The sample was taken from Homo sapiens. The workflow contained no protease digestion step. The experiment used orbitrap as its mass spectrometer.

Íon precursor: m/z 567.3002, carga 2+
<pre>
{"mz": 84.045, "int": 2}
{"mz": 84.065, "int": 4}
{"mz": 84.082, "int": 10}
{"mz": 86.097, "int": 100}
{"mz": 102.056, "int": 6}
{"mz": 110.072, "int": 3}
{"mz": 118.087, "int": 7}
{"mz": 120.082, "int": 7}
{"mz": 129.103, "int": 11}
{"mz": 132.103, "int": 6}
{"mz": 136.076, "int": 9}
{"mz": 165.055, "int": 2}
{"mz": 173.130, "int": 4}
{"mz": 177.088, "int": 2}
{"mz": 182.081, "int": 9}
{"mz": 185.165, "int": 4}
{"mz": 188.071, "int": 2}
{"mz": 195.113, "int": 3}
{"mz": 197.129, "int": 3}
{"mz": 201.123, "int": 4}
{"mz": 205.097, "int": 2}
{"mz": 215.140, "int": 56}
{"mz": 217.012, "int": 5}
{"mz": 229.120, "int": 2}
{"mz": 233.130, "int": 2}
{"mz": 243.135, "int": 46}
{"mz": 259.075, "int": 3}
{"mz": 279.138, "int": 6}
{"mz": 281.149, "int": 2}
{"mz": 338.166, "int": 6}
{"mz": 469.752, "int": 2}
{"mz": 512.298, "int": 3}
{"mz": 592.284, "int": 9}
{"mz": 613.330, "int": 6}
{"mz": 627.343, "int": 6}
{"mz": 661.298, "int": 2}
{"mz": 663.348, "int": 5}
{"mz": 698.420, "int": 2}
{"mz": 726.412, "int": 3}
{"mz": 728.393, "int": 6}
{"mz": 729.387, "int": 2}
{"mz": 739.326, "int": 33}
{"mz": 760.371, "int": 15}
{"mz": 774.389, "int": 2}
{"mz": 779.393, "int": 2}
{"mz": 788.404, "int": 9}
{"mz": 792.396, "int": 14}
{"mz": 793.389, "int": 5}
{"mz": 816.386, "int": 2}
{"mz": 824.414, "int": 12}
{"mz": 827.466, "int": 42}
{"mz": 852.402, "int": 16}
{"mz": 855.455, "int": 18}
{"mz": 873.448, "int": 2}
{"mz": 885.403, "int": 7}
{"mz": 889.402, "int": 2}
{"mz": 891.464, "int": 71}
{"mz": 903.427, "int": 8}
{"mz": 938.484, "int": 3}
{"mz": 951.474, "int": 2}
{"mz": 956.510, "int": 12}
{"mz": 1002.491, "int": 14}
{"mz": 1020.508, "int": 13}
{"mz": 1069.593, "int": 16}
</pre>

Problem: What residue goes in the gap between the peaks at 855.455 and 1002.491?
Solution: Measured gap 147.036 versus residue mass 147.035: a match to methionine (M) with oxidation.

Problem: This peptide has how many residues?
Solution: 9 residues in total.

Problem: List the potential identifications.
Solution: LEVERVEM[+15.9949]I [0.99]

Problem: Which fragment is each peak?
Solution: 84.045 imm. E-H2O; 86.097 imm. L/I; 102.056 imm. E; 132.103 y1+; 201.123 int. EV-CO; 215.140 a2+; 229.120 int. EV; 243.135 b2+; 279.138 y2+; 627.343 b5+; 663.348 y5+; 698.420 a6+; 726.412 b6+; 728.393 y6-CH4SO+; 774.389 y6-H2O+; 792.396 y6+; 827.466 a7+; 855.455 b7+; 873.448 y7-H2O+; 891.464 y7+; 956.510 y8-CH4SO+; 1002.491 b8+; 1020.508 y8+

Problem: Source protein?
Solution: Growth arrest-specific protein 7 (GAS7, O60861), residues 411 to 419.

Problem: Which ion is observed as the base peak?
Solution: m/z: 86.097 | Ion: imm. L/I | Description: the immonium ion of leucine or isoleucine